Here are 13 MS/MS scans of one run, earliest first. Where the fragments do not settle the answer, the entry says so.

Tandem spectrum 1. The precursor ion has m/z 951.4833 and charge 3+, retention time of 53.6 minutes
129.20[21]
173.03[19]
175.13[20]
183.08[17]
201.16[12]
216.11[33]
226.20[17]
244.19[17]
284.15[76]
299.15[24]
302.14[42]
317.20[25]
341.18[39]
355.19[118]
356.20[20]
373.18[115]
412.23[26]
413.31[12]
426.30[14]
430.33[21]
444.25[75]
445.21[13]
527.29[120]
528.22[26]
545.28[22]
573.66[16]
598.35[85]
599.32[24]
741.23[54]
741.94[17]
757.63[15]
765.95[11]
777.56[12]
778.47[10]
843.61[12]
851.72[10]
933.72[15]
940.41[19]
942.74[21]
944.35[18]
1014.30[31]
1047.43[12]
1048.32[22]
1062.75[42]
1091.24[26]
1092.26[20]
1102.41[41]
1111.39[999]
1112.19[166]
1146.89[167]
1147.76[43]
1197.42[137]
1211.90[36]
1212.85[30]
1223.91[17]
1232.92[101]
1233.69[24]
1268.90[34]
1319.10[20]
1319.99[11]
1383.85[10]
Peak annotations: 284.15 y5 2+; 1091.24 y21 2+; 216.11 b2; 741.23 b7-NH3; 598.35 b12-H2O 2+
Interpretation: SQTIIQSGAVIDCEDKNGNTPLHIAAR picked at isotope +1 (0.25); alternatively SQTIIQ[+0.9840]SGAVIDCEDKNGNTPLHIAAR (0.10); alternatively SQ[+0.9840]TIIQSGAVIDCEDKNGNTPLHIAAR (0.05)

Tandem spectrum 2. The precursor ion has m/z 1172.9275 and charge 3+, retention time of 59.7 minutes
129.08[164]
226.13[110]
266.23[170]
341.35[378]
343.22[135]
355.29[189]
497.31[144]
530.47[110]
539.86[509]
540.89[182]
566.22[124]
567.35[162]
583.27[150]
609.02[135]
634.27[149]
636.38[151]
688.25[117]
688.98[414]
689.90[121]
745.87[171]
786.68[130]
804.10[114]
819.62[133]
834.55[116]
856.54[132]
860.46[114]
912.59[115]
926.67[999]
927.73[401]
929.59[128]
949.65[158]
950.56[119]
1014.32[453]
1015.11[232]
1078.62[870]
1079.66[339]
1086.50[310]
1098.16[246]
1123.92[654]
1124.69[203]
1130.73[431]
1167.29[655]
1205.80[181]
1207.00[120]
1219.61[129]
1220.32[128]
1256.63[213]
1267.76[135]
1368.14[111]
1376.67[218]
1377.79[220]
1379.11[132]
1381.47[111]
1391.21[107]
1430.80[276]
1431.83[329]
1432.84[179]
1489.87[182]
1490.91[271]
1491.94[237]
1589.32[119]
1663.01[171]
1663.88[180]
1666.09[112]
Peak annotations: 341.35 y3; 497.31 y4; 634.27 y5; 834.55 y7; 1078.62 y9; 539.86 y9 2+; 1014.32 y17 2+; 1431.83 y25 2+; 226.13 b2; 583.27 b5; 1376.67 b13; 688.98 b13 2+; 1489.87 b14; 1219.61 b22 2+; 129.08 y1-H2O; 266.23 b3-NH3; 566.22 b5-NH3; 636.38 b6-H2O; 1079.66 y9 iso1
Interpretation: KPGYHAPVALLNDIPQSTEQYDPFAEHRPPK picked at isotope +1 (0.75); alternatively KPGYHAPVALLNDIPQSTEQ[+0.9840]YDPFAEHRPPK (0.05)

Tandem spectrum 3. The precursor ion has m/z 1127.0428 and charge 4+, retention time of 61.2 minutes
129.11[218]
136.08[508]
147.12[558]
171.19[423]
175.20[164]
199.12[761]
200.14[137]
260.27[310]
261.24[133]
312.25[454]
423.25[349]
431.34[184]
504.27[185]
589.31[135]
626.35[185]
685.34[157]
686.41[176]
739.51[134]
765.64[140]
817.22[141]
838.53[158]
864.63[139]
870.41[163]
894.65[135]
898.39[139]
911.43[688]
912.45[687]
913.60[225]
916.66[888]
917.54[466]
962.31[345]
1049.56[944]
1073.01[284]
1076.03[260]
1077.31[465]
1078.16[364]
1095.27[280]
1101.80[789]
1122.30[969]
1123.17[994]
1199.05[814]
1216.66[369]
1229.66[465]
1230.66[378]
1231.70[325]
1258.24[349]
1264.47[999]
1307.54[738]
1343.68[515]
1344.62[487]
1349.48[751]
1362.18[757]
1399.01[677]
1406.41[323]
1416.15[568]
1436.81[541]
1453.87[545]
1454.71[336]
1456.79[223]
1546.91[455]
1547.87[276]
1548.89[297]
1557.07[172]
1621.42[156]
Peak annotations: 147.12 y1; 260.27 y2; 423.25 y3; 685.34 y5; 911.43 y7; 589.31 y9 2+; 1264.47 y10; 870.41 y21 3+; 1349.48 y33 3+; 199.12 b2; 312.25 b3; 1343.68 b11; 1456.79 b12; 1258.24 b21 2+; 1307.54 b22 2+; 1557.07 b26 2+; 129.11 y1-H2O; 171.19 a2; 431.34 a4; 864.63 y14 2+ or y21-H2O 3+; 1122.30 precursor-H2O 4+; 136.08 immonium Y; 1344.62 b11 iso1
Interpretation: VVIFQQEQENKIQSHSRGEYNVYSTFQSHEPEFDYLK picked at isotope +1 (0.85)

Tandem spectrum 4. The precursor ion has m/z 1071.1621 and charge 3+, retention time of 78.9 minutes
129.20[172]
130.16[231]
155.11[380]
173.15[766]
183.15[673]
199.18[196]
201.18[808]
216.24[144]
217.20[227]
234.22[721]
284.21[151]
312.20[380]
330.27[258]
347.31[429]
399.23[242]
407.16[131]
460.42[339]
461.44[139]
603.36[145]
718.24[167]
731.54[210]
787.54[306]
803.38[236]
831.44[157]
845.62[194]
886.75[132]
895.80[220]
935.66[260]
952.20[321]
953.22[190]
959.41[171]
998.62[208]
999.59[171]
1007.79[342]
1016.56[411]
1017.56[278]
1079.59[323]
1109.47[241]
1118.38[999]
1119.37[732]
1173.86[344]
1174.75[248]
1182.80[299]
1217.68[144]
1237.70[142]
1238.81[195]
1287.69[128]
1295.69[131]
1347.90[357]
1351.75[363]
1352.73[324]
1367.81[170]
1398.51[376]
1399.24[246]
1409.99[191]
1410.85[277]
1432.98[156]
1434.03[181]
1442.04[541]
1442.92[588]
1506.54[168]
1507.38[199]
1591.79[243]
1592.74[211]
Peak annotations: 234.22 y2; 347.31 y3; 460.42 y4; 731.54 y7; 935.66 y9; 1079.59 y11; 1237.70 y13; 1351.75 y15; 895.80 y19 2+; 952.20 y20 2+; 1118.38 y23 2+; 1238.81 y25 2+; 1347.90 y27 2+; 1399.24 y28 2+; 1442.92 y29 2+; 129.20 y1-H2O; 130.16 y1-NH3; 216.24 y2-H2O; 330.27 y3-NH3; 886.75 y19-H2O 2+; 718.24 b7-H2O; 1367.81 b28-H2O 2+; 217.20 b2 or y2-NH3; 959.41 b9-H2O or b18 2+; 461.44 y4 iso1; 1352.73 y15 iso1
Interpretation: ESE[-18.0106]SCDCLQGFQLTHSLGGGTGSGM[+15.9949]GTLLISK (0.15); alternatively E[-18.0106]SESCDCLQGFQLTHSLGGGTGSGM[+15.9949]GTLLISK (0.10); alternatively ESES[-18.0106]CDCLQGFQLTHSLGGGTGSGM[+15.9949]GTLLISK (0.05); alternatively ES[-18.0106]ESCDCLQGFQLTHSLGGGTGSGM[+15.9949]GTLLISK (0.05)

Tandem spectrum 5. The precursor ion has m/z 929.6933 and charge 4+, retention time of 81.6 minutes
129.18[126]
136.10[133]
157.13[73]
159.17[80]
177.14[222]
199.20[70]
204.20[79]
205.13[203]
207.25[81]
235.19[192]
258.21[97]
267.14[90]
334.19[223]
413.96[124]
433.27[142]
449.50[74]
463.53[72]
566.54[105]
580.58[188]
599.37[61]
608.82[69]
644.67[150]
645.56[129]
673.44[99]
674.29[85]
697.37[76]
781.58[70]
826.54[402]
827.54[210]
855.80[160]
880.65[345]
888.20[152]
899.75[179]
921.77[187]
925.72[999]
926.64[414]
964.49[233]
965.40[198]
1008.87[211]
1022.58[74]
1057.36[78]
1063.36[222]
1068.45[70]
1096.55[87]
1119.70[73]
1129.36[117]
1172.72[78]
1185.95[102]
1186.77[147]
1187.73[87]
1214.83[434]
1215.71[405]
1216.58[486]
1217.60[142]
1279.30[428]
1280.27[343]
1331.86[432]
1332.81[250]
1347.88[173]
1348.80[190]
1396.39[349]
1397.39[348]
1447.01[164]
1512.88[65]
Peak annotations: 1185.95 y21 2+; 1214.83 y22 2+; 1279.30 y23 2+; 1347.88 y24 2+; 1396.39 y25 2+; 964.49 y26 3+; 826.54 b7; 413.96 b7 2+; 463.53 b8 2+; 1022.58 b9; 580.58 b10 2+; 673.44 b12 2+; 1063.36 b28 3+; 159.17 immonium W; 827.54 b7 iso1
Interpretation: ALDRLQEVPHEGPM[+15.9949]CDLLWSDPD[-18.0106]DRGGWGISPR (0.10); alternatively ALDRLQEVPHEGPM[+15.9949]CDLLWSDPDD[-18.0106]RGGWGISPR (0.10); alternatively ALDRLQEVPHEGPM[+15.9949]CDLLWSDPDDRGGWGIS[-18.0106]PR (0.05); alternatively ALDRLQEVPHEGPM[+15.9949]CD[-18.0106]LLWSDPDDRGGWGISPR (0.05)

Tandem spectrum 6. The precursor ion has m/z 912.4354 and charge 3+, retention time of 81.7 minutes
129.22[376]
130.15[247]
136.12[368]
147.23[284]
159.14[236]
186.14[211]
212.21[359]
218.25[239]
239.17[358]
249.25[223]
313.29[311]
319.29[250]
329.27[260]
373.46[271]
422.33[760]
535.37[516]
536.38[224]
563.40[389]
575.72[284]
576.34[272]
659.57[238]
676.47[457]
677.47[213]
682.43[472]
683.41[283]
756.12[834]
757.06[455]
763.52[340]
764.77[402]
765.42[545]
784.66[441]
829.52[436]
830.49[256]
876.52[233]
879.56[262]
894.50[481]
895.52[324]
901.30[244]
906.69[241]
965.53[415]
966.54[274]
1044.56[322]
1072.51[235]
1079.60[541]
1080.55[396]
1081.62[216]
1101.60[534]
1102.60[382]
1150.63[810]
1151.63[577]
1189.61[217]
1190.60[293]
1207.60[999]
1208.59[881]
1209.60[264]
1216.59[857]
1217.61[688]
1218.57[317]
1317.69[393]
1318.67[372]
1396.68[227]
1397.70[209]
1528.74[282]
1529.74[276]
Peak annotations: 147.23 y1; 218.25 y2; 319.29 y3; 422.33 y4; 535.37 y5; 682.43 y6; 829.52 y7; 1044.56 y9; 1101.60 y10; 1216.59 y11; 1317.69 y12; 659.57 y12 2+; 1528.74 y14; 764.77 y14 2+; 239.17 b2; 563.40 b6; 676.47 b7; 763.52 b8; 894.50 b9; 965.53 b10; 1079.60 b11; 1150.63 b12; 575.72 b12 2+; 1207.60 b13; 129.22 y1-H2O; 373.46 b8-H2O 2+; 876.52 b9-H2O; 1189.61 b13-H2O; 1190.60 b13-NH3; 906.69 precursor-H2O 3+; 536.38 y5 iso1; 677.47 b7 iso1; 830.49 y7 iso1; 895.52 b9 iso1; 966.54 b10 iso1; 1080.55 b11 iso1; 1102.60 y10 iso1; 1151.63 b12 iso1; 1208.59 b13 iso1; 1217.61 y11 iso1; 1318.67 y12 iso1; 1529.74 y14 iso1
Interpretation: HTGPGILSMANAGPNTN[+0.9840]GSQFFICTAK (0.85)

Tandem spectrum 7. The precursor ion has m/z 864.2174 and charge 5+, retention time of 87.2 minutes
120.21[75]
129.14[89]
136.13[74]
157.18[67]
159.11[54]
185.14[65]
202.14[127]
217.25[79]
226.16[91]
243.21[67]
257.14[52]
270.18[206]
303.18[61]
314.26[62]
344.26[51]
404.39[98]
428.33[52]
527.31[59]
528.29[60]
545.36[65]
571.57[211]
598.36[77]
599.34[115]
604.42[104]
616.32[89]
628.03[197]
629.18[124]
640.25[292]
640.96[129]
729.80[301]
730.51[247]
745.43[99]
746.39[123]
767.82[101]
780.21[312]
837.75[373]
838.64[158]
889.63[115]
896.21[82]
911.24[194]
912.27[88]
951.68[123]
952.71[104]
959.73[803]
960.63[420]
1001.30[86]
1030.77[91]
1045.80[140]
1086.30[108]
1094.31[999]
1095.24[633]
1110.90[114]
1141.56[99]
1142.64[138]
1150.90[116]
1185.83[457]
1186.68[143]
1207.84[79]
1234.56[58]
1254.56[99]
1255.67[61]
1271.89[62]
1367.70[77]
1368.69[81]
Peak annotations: 404.39 y3; 604.42 y5; 780.21 y14 2+; 837.75 y15 2+; 911.24 y16 2+; 959.73 y17 2+; 1045.80 y19 2+; 1094.31 y20 2+; 729.80 y20 3+; 1150.90 y21 2+; 1234.56 y32 3+; 202.14 b2; 545.36 b6; 616.32 b7; 1142.64 b21 2+; 129.14 y1-H2O; 1141.56 y21-H2O 2+; 185.14 b2-NH3; 527.31 b6-H2O; 528.29 b6-NH3; 598.36 b7-H2O; 599.34 b7-NH3; 745.43 b8-H2O; 746.39 b8-NH3; 120.21 immonium F; 159.11 immonium W
Interpretation: SNTGGQAFPQCVFDHWQILPGDPFDNSSRPSQVVAETRK picked at isotope +1 (0.60); alternatively SNTGGQAFPQCVFDHWQILPGDPFDNSSRPSQ[+0.9840]VVAETRK (0.10); alternatively SNTGGQAFPQCVFDHWQILPGDPFDN[+0.9840]SSRPSQVVAETRK (0.10)

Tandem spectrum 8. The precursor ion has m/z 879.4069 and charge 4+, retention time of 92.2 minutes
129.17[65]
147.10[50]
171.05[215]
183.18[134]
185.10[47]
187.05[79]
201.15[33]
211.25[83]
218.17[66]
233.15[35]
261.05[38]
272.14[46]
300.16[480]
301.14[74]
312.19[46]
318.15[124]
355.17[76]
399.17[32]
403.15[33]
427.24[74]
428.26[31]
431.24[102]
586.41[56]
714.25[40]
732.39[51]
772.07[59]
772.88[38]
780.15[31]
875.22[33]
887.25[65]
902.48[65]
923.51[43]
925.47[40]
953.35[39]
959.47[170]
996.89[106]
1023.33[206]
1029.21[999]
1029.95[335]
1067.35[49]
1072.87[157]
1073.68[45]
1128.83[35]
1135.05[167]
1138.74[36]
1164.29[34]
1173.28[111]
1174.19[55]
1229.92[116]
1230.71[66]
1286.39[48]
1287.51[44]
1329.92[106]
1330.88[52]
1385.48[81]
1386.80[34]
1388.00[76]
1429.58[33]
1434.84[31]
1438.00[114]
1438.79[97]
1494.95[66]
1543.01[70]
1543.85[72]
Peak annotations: nothing assigned
Interpretation: no reliable match

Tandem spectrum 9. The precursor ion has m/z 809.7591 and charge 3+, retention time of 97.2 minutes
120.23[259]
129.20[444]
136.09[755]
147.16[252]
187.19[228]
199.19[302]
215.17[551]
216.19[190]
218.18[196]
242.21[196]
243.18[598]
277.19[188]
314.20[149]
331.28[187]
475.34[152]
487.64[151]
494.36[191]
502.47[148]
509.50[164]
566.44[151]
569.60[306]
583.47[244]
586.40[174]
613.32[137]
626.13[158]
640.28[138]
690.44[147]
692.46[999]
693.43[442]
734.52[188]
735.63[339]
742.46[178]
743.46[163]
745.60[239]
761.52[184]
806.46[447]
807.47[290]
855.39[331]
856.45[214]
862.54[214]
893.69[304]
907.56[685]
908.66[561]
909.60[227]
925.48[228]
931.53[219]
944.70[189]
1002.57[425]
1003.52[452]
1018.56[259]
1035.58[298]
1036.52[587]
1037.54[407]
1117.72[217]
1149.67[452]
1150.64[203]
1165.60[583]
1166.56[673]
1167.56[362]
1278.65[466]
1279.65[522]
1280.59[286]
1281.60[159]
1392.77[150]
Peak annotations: 147.16 y1; 218.18 y2; 331.28 y3; 494.36 y4; 692.46 y6; 806.46 y7; 907.56 y8; 1035.58 y9; 243.18 b2; 314.20 b3; 1003.52 b8; 502.47 b8 2+; 1166.56 b9; 1279.65 b10; 640.28 b10 2+; 1392.77 b11; 129.20 y1-H2O; 1018.56 y9-NH3; 215.17 a2; 120.23 immonium F; 136.09 immonium Y; 693.43 y6 iso1; 807.47 y7 iso1; 1167.56 b9 iso1; 1280.59 b10 iso1
Interpretation: LEAYQ[+0.9840]HLFYLLQTNPTYLAK (0.45); alternatively LEAYQHLFYLLQ[+0.9840]TNPTYLAK (0.30); alternatively LEAYQHLFYLLQTN[+0.9840]PTYLAK (0.15)

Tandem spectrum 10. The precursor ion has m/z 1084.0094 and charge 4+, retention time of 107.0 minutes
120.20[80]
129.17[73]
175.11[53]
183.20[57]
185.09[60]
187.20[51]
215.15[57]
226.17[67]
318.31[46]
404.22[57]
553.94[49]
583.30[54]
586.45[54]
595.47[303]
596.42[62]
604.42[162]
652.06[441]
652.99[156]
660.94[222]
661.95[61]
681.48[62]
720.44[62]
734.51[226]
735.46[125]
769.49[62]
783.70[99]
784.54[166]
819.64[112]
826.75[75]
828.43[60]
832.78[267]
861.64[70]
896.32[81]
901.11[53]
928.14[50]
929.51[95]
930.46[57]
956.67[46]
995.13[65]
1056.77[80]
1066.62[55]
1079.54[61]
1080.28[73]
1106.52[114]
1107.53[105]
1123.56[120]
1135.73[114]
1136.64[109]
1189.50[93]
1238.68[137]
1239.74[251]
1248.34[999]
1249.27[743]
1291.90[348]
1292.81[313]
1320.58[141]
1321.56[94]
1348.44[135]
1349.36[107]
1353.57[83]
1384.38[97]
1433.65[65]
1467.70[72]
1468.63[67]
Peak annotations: 404.22 y3; 681.48 y5; 828.43 y6; 929.51 y7; 1066.62 y8; 1123.56 y9; 1238.68 y10; 1353.57 y11; 1248.34 y22 2+; 832.78 y22 3+; 1291.90 y23 2+; 1348.44 y24 2+; 1384.38 y25 2+; 1433.65 y26 2+; 896.32 b8; 1106.52 b10; 553.94 b10 2+; 604.42 b11 2+; 1320.58 b12; 660.94 b12 2+; 1467.70 b13; 734.51 b13 2+; 819.64 b15 2+; 1189.50 b11-H2O; 595.47 b11-H2O 2+; 652.06 b12-H2O 2+; 1135.73 b32 3+ or y20 2+; 1239.74 b24 2+ or y22-H2O 2+; 120.20 immonium F; 930.46 y7 iso1; 1321.56 b12 iso1; 1468.63 b13 iso1
Interpretation: SSECMKDDPITLFVALSPQGTAQ[+0.9840]GELFLDDGHTFNYQTR (0.55); alternatively SSECMKDDPITLFVALSPQ[+0.9840]GTAQGELFLDDGHTFNYQTR (0.20); alternatively SSECMKDDPITLFVALSPQGTAQGELFLDDGHTFNYQTR picked at isotope +1 (0.05)

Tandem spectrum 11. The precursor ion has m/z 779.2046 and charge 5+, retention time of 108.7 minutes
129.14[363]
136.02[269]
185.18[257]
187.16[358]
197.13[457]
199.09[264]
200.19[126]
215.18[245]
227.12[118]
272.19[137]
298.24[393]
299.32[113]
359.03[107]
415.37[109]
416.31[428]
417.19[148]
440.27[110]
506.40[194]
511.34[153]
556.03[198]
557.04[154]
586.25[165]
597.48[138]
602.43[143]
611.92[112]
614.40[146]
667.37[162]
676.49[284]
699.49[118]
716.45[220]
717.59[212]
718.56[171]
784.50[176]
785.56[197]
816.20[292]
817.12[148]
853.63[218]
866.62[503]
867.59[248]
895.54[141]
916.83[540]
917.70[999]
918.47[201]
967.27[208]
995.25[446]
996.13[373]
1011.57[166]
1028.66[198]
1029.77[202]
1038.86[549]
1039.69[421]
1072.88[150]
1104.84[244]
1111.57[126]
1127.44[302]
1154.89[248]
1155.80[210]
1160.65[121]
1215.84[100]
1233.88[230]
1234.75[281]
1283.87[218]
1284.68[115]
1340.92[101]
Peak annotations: 416.31 y3; 602.43 y5; 716.45 y6; 415.37 y7 2+; 1111.57 y10; 816.20 y14 2+; 866.62 y15 2+; 995.25 y18 2+; 1038.86 y19 2+; 1154.89 y21 2+; 1233.88 y23 2+; 1160.65 y32 3+; 215.18 b2; 129.14 y1-H2O; 197.13 b2-H2O; 298.24 b3-H2O; 187.16 a2; 1029.77 y19-H2O 2+ or b20 2+; 136.02 immonium Y; 417.19 y3 iso1
Interpretation: LTTPTYGDLNHLVSATMSGVTTCLRFPGQLNADLRK picked at isotope +1 (0.40)

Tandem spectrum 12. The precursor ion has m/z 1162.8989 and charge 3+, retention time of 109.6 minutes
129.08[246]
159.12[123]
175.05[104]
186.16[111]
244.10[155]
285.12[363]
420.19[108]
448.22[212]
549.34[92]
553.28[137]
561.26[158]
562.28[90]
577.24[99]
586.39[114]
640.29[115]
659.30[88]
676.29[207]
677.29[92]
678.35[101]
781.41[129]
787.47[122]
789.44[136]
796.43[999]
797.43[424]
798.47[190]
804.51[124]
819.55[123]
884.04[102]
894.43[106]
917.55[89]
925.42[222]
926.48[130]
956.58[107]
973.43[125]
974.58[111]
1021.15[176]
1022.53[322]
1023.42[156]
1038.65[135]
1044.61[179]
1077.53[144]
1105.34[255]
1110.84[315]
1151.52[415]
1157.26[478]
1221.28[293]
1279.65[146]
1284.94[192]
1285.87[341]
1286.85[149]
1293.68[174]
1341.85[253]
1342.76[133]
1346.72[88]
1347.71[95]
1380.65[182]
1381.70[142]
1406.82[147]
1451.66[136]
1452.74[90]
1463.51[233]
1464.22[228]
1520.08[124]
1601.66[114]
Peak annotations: 175.05 y1; 420.19 y3; 549.34 y4; 678.35 y5; 781.41 y6; 894.43 y7; 1022.53 y9; 1151.52 y10; 1279.65 y11; 640.29 y11 2+; 1380.65 y12; 1451.66 y13; 819.55 y14 2+; 1021.15 y18 2+; 1221.28 y22 2+; 1341.85 y24 2+; 1463.51 y26 2+; 1520.08 y27 2+; 1601.66 y28 2+; 1110.84 y29 3+; 285.12 b3; 448.22 b4; 561.26 b5; 804.51 b7; 917.55 b8; 1346.72 b12; 925.42 b17 2+; 1044.61 b19-H2O 2+; 129.08 a2; 787.47 b15 2+ or b7-NH3; 159.12 immonium W; 1023.42 y9 iso1; 1381.70 y12 iso1; 1452.74 y13 iso1
Interpretation: GVQYLNEIKDSVVAGFQWATKEGALCEENMR picked at isotope +1 (0.70); alternatively GVQYLNEIKDSVVAGFQ[+0.9840]WATKEGALCEENMR (0.15)

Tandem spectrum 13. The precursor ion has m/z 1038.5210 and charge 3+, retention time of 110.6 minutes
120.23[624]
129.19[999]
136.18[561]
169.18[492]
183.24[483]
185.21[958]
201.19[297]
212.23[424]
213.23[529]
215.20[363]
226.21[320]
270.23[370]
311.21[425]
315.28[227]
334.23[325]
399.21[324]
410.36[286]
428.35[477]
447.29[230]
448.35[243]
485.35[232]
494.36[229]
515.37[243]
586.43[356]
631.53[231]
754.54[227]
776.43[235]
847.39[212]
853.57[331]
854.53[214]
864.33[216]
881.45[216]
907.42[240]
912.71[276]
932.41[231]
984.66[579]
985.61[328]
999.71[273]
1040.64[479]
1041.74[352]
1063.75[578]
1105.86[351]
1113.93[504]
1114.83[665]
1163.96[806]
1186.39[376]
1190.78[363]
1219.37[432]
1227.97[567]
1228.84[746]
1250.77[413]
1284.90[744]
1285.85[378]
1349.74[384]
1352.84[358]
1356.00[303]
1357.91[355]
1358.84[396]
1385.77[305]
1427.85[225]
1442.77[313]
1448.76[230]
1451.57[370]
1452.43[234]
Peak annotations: 428.35 y4; 515.37 y5; 907.42 y16 2+; 1113.93 y20 2+; 1163.96 y21 2+; 776.43 y21 3+; 1227.97 y22 2+; 1284.90 y23 2+; 1451.57 y26 2+; 213.23 b2; 270.23 b3; 399.21 b4; 1448.76 b26 2+; 129.19 y1-H2O; 201.19 y2-NH3; 410.36 y4-H2O; 185.21 a2; 631.53 a6; 120.23 immonium F
Interpretation: LVGEFLEVT[-18.0106]CINPTFICDHPQIM[+15.9949]SPLAK (0.25); alternatively LVGEFLEVTCINPT[-18.0106]FICDHPQIM[+15.9949]SPLAK (0.05)

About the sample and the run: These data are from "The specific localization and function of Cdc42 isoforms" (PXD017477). Sampled organism(s): Homo sapiens. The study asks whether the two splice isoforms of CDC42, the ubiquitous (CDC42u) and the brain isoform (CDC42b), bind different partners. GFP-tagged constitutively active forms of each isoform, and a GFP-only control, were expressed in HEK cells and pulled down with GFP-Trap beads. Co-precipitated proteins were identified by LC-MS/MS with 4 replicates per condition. Experimental condition: strain: HEK; material: cell lysate; extract: GFP-Trap immunoprecipitation, on-bead trypsin/LysC digest; time: 2 days after transfection. For digestion, trypsin was used. Instrument and fragmentation method: Orbitrap Fusion, HCD. The fragment scans are low resolution (about ±0.5 m/z).